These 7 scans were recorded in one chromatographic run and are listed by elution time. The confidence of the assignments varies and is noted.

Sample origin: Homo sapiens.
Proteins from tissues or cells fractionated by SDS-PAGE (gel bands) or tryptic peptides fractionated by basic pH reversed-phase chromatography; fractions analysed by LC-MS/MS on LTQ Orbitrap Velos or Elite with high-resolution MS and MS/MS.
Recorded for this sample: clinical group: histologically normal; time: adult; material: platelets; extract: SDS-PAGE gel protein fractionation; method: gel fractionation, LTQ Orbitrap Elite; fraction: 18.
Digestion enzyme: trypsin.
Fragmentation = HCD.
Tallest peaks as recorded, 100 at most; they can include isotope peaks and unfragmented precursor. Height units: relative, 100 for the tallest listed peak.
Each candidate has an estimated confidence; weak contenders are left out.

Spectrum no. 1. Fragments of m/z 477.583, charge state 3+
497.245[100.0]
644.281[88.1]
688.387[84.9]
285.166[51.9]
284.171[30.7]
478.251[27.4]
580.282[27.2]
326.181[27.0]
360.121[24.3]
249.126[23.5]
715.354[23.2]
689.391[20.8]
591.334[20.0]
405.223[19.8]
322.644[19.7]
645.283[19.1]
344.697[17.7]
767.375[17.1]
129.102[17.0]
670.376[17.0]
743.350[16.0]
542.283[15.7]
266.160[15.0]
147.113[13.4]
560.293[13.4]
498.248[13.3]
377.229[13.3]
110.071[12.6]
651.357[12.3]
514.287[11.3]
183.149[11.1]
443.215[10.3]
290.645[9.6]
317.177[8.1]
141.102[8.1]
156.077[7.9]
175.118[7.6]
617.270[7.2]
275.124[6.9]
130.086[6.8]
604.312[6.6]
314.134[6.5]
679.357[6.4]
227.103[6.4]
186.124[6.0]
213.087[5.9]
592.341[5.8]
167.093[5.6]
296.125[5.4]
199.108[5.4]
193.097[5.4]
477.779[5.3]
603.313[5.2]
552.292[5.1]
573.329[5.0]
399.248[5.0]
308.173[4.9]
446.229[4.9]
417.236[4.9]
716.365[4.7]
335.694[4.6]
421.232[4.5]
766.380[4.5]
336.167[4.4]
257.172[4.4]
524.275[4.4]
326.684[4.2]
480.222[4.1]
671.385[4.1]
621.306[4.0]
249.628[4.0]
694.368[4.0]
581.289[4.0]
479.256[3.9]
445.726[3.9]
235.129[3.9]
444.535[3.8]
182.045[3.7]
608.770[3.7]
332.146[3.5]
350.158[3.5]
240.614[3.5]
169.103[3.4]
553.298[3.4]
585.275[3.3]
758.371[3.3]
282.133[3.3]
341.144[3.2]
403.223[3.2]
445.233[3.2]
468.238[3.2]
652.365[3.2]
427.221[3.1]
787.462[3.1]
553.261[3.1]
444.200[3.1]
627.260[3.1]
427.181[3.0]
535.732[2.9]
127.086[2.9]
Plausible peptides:
#1 RQPDM[Oxidation]VPLGHHK [99%]
Assignments: y1 = 147.113; y2 = 284.171; y3 = 421.232; y5 = 591.334; y6 = 688.387; y6^2 = 344.697; y7 = 787.462; b2 = 285.166; b4 = 497.245; b4^2 = 249.126; b5 = 644.281; b5^2 = 322.644; b6 = 743.350; y1-H2O = 129.102; y1-NH3 = 130.086; y2-H2O = 266.160; b4-NH3 = 480.222; b4-NH3^2 = 240.614; b5-CH4SO = 580.282; b5-NH3 = 627.260; b5-NH3^2 = 314.134; b8-H2O^2 = 468.238; a2 = 257.172; a6 = 715.354; int(PD) = 213.087; int(HH) = 275.124; int(LGH) = 308.173; int(GHH) = 332.146; int(QPD) = 341.144; int(PDM[Oxidation]) = 360.121; int(PLGH) = 405.223; int(LGHH) = 445.233; int(PLGHH) = 542.283; imm(H) = 110.071; b4^2 isotope = 249.628; b4 isotope = 498.248; b5-CH4SO isotope = 581.289; y5 isotope = 592.341; b5 isotope = 645.283; y6 isotope = 689.391

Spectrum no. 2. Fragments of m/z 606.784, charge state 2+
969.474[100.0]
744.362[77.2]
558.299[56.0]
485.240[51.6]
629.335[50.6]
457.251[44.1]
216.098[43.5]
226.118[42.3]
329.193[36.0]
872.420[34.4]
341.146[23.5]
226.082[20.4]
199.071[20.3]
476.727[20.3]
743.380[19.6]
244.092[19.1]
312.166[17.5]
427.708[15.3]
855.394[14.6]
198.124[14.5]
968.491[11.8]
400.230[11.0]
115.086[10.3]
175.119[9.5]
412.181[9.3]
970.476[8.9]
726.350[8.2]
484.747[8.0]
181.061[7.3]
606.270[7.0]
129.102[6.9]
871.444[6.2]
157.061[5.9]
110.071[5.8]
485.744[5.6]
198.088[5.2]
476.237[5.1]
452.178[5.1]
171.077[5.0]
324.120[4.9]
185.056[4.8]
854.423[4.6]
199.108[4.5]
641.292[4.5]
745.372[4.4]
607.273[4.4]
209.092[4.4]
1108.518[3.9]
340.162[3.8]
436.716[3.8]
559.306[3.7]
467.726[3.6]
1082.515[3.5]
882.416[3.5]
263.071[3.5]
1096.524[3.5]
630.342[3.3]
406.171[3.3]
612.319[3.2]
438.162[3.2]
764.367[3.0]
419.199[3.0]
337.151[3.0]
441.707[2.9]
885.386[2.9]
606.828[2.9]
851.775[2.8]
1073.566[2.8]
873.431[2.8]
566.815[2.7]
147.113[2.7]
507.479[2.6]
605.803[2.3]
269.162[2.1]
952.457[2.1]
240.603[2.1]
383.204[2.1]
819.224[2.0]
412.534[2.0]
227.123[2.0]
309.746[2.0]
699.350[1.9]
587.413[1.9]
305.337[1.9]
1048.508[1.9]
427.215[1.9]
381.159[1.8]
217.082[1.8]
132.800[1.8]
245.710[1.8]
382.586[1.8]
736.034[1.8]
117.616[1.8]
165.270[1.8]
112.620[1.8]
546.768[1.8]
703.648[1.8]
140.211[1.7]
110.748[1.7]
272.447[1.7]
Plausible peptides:
#1 NEPQN[Deamidated]ATGAPGR [90%]
#2 NEPQ[Deamidated]NATGAPGR [5%]
The doubt is over which residue is modified.
Assignments under the best match: y1 = 175.119; y3 = 329.193; y4 = 400.230; y5 = 457.251; y6 = 558.299; y7 = 629.335; y8 = 744.362; y9 = 872.420; y9^2 = 436.716; y10 = 969.474; y10^2 = 485.240; b2 = 244.092; b3 = 341.146; y3-NH3 = 312.166; y4-NH3 = 383.204; y8-H2O = 726.350; y9-NH3 = 855.394; y9-H2O^2 = 427.708; y10-H2O^2 = 476.237; y10-NH3^2 = 476.727; b2-H2O = 226.082; b3-NH3 = 324.120; b4-NH3 = 452.178; a2 = 216.098; int(PQ-CO) = 198.124; int(PQ) = 226.118; int(PQN[Deamidated]A) = 412.181; int(PQ) isotope = 227.123; y10^2 isotope = 485.744; y6 isotope = 559.306; y7 isotope = 630.342; y8 isotope = 745.372; y9 isotope = 873.431; y10 isotope = 970.476

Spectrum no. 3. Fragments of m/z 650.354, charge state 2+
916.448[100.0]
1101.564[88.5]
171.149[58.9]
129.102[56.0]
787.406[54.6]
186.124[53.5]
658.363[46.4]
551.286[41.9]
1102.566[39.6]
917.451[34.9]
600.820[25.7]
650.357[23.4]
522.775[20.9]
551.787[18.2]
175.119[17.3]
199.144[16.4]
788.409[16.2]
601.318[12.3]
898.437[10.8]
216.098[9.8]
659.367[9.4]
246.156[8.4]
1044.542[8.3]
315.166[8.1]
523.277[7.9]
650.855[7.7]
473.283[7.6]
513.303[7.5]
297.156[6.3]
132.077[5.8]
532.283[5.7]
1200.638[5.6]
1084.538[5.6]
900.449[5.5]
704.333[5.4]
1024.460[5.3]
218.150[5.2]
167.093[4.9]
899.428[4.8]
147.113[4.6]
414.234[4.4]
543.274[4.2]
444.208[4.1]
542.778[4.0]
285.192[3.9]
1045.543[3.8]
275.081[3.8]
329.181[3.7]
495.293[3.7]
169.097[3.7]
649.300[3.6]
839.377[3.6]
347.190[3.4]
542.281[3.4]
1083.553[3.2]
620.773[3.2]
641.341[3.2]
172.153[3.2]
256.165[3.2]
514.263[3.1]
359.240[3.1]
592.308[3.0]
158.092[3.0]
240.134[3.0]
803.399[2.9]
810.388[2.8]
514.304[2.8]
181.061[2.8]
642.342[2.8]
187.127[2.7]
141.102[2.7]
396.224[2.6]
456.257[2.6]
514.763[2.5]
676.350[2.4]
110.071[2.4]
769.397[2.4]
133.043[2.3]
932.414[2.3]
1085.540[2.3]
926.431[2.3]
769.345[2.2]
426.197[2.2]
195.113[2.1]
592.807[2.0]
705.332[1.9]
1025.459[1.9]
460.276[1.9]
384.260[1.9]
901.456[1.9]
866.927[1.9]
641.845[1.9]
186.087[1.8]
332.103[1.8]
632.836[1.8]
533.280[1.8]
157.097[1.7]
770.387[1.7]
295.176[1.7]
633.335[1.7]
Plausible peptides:
#1 VVGKEQ[Deamidated]GQNLAR [99%]
Assignments: y1 = 175.119; y2 = 246.156; y3 = 359.240; y4 = 473.283; y6 = 658.363; y7 = 787.406; y8 = 916.448; y9 = 1044.542; y9^2 = 522.775; y10 = 1101.564; y10^2 = 551.286; y11 = 1200.638; y11^2 = 600.820; b2 = 199.144; b3 = 256.165; b4 = 384.260; b5 = 513.303; y1-NH3 = 158.092; y4-NH3 = 456.257; y8-H2O = 898.437; y8-NH3 = 899.428; y9-NH3^2 = 514.263; y10-H2O = 1083.553; y10-NH3 = 1084.538; y10-H2O^2 = 542.281; y11-NH3^2 = 592.308; b5-H2O = 495.293; a2 = 171.149; precursor^2 = 650.357; int(VG-CO) = 129.102; int(VG) = 157.097; int(GQ) = 186.087; int(GK) = 186.124; int(VGK) = 285.192; int(GKE-H2O) = 297.156; int(GKE) = 315.166; int(VGKE) = 414.234; int(GKEQ[Deamidated]) = 444.208; a2 isotope = 172.153; int(GK) isotope = 187.127; b5 isotope = 514.304; y9-NH3^2 isotope = 514.763; y9^2 isotope = 523.277; y10-H2O^2 isotope = 542.778; y10^2 isotope = 551.787; y11-NH3^2 isotope = 592.807; y11^2 isotope = 601.318; precursor^2 isotope = 650.855; y6 isotope = 659.367; y7 isotope = 788.409; y8 isotope = 917.451; y9 isotope = 1045.543; y10-NH3 isotope = 1085.540; y10 isotope = 1102.566

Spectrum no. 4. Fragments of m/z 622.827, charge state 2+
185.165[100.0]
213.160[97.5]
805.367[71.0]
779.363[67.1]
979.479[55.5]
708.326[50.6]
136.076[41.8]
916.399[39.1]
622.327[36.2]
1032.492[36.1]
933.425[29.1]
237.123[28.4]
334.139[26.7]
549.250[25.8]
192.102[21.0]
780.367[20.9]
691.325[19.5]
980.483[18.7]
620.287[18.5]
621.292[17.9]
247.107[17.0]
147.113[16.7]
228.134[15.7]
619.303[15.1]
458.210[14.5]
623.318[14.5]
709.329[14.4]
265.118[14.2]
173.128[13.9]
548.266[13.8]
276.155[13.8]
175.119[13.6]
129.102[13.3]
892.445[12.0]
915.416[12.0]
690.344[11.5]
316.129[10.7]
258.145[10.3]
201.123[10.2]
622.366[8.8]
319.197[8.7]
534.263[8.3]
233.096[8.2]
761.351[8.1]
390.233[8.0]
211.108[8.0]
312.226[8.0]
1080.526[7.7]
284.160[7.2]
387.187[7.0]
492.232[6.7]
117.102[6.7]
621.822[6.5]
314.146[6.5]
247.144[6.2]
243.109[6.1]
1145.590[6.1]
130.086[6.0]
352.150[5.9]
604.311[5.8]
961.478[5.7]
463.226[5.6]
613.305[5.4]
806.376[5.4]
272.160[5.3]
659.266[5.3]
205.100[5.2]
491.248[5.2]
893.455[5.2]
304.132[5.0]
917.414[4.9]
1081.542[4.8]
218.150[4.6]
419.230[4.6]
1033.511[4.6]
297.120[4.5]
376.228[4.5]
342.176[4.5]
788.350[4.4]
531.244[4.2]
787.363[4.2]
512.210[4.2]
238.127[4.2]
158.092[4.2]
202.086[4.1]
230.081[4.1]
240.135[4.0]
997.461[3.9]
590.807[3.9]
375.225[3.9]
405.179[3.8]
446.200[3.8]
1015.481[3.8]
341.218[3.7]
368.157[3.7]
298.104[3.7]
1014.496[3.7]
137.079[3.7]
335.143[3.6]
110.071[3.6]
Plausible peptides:
#1 VLVQNAAGSQ[Deamidated]EK [85%]
#2 VLVQN[Deamidated]AAGSQEK [10%]
The doubt is over which residue is modified.
Assignments under the best match: y1 = 147.113; y2 = 276.155; y4 = 492.232; y5 = 549.250; y6 = 620.287; y7 = 691.325; y8 = 805.367; y9 = 933.425; y10 = 1032.492; b2 = 213.160; b3 = 312.226; y1-H2O = 129.102; y1-NH3 = 130.086; y2-H2O = 258.145; y3-H2O = 387.187; y5-H2O = 531.244; y8-H2O = 787.363; y9-H2O = 915.416; y9-NH3 = 916.399; y9-H2O^2 = 458.210; b11-H2O = 1080.526; a2 = 185.165; int(VQ) = 228.134; int(QN) = 243.109; int(QNA) = 314.146; int(LVQ) = 341.218; int(VQN) = 342.176; y8 isotope = 806.376

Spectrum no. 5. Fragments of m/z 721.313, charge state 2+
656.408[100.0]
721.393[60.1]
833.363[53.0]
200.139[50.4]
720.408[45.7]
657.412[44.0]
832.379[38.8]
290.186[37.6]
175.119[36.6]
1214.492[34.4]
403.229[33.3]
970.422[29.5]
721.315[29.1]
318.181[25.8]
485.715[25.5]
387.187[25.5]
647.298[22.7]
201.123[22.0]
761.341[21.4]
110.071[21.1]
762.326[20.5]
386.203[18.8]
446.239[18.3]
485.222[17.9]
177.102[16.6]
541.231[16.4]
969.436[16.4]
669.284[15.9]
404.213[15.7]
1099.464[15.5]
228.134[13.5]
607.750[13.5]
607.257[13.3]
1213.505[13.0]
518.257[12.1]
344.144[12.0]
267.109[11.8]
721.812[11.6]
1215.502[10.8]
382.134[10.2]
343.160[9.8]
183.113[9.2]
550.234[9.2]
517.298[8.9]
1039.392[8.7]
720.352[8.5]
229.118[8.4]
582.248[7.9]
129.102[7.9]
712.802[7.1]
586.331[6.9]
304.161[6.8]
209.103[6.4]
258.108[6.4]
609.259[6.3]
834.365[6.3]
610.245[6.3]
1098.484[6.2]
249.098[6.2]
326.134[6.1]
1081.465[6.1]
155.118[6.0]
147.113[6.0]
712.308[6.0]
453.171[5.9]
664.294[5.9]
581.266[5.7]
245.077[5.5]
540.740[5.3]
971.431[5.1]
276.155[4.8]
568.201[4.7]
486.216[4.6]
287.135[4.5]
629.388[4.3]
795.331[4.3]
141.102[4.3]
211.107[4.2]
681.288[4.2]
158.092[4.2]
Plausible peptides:
#1 NIDEHAN[Deamidated]EDVER [99%]
Assignments: y1 = 175.119; y2 = 304.161; y3 = 403.229; y4 = 518.257; y5 = 647.298; y6 = 762.326; y7 = 833.363; y8 = 970.422; y8^2 = 485.715; y9 = 1099.464; y9^2 = 550.234; y10 = 1214.492; y10^2 = 607.750; y11^2 = 664.294; b2 = 228.134; b3 = 343.160; b5 = 609.259; b7 = 795.331; b9 = 1039.392; y1-NH3 = 158.092; y2-NH3 = 287.135; y3-NH3 = 386.203; y9-H2O^2 = 541.231; b2-NH3 = 211.107; b3-NH3 = 326.134; a2 = 200.139; a5 = 581.266; precursor-H2O^2 = 712.308; precursor-NH3^2 = 712.802; precursor^2 = 721.315; int(ID-CO) = 201.123; int(HA) = 209.103; int(ID) = 229.118; int(DE) = 245.077; int(EH-H2O) = 249.098; int(EH) = 267.109; int(EDV) = 344.144; int(DEH) = 382.134; int(DEHA) = 453.171; imm(H) = 110.071; y8^2 isotope = 486.216; precursor^2 isotope = 721.812; y7 isotope = 834.365; y8 isotope = 971.431; y10 isotope = 1215.502

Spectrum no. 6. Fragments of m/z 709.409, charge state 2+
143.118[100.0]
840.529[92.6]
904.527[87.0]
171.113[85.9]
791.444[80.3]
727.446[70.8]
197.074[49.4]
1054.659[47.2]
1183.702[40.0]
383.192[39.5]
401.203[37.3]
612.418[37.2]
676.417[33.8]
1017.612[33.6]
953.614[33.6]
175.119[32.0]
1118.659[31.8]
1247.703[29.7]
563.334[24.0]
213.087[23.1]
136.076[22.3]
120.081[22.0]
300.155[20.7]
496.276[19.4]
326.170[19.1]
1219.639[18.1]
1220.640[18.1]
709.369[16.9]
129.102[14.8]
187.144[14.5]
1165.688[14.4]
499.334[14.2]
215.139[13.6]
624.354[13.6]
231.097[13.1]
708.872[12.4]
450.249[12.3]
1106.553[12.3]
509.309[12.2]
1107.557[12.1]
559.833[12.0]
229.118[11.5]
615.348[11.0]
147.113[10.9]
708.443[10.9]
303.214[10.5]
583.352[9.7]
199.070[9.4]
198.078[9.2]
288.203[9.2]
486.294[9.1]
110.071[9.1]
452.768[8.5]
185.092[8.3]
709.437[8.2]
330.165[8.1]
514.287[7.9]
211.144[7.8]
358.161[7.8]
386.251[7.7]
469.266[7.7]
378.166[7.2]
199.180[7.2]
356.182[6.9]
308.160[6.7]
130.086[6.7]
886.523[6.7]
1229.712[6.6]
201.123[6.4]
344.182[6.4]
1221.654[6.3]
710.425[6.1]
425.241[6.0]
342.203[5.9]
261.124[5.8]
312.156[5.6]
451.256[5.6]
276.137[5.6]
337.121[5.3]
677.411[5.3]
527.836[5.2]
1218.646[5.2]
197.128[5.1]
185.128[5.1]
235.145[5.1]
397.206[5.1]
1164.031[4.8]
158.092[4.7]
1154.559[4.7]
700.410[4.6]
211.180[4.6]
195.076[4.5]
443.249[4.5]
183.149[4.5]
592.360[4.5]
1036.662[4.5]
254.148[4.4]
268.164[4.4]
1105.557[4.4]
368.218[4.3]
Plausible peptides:
#1 AVETLLDLIM[Oxidation]KR [99%]
Assignments: y1 = 175.119; y2 = 303.214; y3 = 450.249; y4 = 563.334; y5 = 676.417; y6 = 791.444; y7 = 904.527; y7^2 = 452.768; y8 = 1017.612; y8^2 = 509.309; y9 = 1118.659; y9^2 = 559.833; y10 = 1247.703; y10^2 = 624.354; b2 = 171.113; b3 = 300.155; b4 = 401.203; b5 = 514.287; y1-NH3 = 158.092; y3-CH4SO = 386.251; y4-CH4SO = 499.334; y5-CH4SO = 612.418; y6-CH4SO = 727.446; y7-CH4SO = 840.529; y7-H2O = 886.523; y8-CH4SO = 953.614; y9-CH4SO = 1054.659; y9-CH4SO^2 = 527.836; y10-CH4SO = 1183.702; y10-CH4SO^2 = 592.360; y10-H2O^2 = 615.348; b4-H2O = 383.192; b5-H2O = 496.276; a2 = 143.118; a5 = 486.294; precursor-CH4SO^2 = 677.411; int(TL-CO) = 187.144; int(TL-H2O) = 197.128; int(VE-CO) = 201.123; int(ET-H2O) = 213.087; int(TL) = 215.139; int(VE) = 229.118; int(ET) = 231.097; int(M[Oxidation]K) = 276.137; int(VET-H2O) = 312.156; int(ETL-H2O) = 326.170; int(VET) = 330.165; int(LLD) = 342.203; int(ETL) = 344.182; int(VETL) = 443.249; y3 isotope = 451.256

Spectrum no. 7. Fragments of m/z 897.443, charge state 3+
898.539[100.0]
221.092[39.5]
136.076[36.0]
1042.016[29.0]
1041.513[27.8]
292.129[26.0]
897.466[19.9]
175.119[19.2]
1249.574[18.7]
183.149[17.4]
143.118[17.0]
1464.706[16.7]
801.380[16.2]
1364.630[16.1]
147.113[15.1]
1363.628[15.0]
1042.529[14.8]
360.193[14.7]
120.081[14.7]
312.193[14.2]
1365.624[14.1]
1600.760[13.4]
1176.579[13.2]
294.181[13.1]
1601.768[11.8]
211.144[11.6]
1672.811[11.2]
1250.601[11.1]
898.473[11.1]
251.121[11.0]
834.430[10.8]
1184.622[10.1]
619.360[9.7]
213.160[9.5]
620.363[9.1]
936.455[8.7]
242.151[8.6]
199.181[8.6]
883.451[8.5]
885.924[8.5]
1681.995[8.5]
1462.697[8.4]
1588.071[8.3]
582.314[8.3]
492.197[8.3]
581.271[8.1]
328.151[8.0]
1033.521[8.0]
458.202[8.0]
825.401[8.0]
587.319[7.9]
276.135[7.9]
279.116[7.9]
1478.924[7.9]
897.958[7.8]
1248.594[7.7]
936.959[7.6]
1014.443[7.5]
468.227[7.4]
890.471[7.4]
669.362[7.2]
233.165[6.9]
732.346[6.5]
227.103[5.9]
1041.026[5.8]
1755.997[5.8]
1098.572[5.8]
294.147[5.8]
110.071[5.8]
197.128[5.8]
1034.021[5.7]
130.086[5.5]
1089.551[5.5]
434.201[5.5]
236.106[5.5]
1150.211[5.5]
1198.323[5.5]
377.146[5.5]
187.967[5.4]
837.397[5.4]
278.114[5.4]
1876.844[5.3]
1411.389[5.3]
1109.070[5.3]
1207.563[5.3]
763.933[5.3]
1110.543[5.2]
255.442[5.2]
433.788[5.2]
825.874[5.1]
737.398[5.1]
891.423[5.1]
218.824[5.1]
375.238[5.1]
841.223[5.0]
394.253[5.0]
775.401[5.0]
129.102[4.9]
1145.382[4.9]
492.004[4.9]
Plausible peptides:
#1 YGAFGLPITVAHVDGQ[Deamidated]THMLFGSDR [80%]
#2 YGAFGLPITVAHVDGQTHMLFGSDR with an M+1 precursor [10%]
A deamidated peptide is hard to tell from a heavier isotope of the unmodified one.
Assignments under the best match: y1 = 175.119; y4 = 434.201; y5 = 581.271; y7 = 825.401; y11 = 1249.574; y13^2 = 732.346; y16^2 = 885.924; y17^2 = 936.455; y19^2 = 1041.513; b2 = 221.092; b3 = 292.129; y20-NH3^2 = 1089.551; precursor-H2O^3 = 891.423; int(GAF) = 276.135; int(PIT-H2O) = 294.181; int(PIT) = 312.193; int(PITVAH) = 619.360; imm(H) = 110.071; imm(F) = 120.081; imm(Y) = 136.076; y17^2 isotope = 936.959; y19^2 isotope = 1042.016